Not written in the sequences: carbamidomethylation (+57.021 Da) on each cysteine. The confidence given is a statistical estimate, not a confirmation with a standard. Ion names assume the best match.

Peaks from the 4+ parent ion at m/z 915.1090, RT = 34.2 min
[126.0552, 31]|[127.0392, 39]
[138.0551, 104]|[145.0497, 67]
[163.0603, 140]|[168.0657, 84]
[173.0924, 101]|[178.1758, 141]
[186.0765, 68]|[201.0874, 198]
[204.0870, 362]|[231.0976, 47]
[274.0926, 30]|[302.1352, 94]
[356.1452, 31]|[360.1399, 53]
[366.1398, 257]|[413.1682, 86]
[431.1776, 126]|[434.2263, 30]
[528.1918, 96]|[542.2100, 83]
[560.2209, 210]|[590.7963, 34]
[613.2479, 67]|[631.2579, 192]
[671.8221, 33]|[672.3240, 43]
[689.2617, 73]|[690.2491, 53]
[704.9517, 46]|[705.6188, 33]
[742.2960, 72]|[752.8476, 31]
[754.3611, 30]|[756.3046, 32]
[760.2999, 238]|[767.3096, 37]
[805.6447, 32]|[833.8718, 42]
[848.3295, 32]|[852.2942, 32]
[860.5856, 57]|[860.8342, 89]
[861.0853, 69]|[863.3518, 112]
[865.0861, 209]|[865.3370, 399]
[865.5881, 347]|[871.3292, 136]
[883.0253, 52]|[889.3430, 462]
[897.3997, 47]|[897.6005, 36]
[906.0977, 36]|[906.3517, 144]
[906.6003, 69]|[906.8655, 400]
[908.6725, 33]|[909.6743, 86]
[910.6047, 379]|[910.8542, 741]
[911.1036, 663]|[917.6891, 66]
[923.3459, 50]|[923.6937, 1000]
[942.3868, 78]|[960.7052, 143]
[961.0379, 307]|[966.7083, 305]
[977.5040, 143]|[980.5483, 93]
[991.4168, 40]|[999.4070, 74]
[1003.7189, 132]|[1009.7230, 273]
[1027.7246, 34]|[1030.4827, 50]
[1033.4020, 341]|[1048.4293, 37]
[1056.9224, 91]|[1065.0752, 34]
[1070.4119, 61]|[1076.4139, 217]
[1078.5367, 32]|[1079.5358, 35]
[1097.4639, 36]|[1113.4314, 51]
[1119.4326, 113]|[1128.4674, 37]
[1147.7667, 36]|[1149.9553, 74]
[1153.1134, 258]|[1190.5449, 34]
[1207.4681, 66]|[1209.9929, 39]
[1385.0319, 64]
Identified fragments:
434.2263: y4
991.4168: y9
863.3518: y16++
906.8655: y17++ +S
942.3868: y18++ +A
999.4070: y19++ +N
1056.9224: y20++ +D
704.9517: y20+++
1149.9553: y22++ +GE
1207.4681: y23++ +D
848.3295: y24+++ +E
1385.0319: y26++ +PE
923.6937: y26+++
966.7083: y27+++ +E
1009.7230: y28+++ +E
1033.4020: y29+++ +A
1076.4139: y30+++ +E
1119.4326: y31+++ +E
1153.1134: y32+++ +T
865.0861: y32++++
201.0874: b2 +AE
302.1352: b3 +T
431.1776: b4 +E
560.2209: b5 +E
631.2579: b6 +A
760.2999: b7 +E
889.3430: b8 +E
413.1682: b4-H2O
542.2100: b5-H2O
613.2479: b6-H2O
742.2960: b7-H2O
871.3292: b8-H2O
173.0924: a2
910.6047: parent-H2O++++
910.8542: parent-NH3++++
231.0976: ET internal
356.1452: EEP internal
360.1399: ETE internal
528.1918: PEEDG internal
865.3370: y32++++ isotope
865.5881: y32++++ 2nd isotope
911.1036: parent-NH3++++ isotope
Best candidate: AETEEAEEPEEDGEDNASGSASKHS(ph)PTEDDESAK
How sure: 0.55
Other contenders: AETEEAEEPEEDGEDNASGS(ph)ASKHSPTEDDESAK, 0.15; AETEEAEEPEEDGEDNASGSAS(ph)KHSPTEDDESAK, 0.15
Localization is not certain.

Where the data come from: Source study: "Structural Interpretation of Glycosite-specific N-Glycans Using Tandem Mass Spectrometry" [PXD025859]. Conditions of this sample: organism: Mus musculus; material: brain; treatment: hexosaminidase. Proteolysis: trypsin. Fragment spectra were generated by HCD and measured on Orbitrap Fusion Lumos.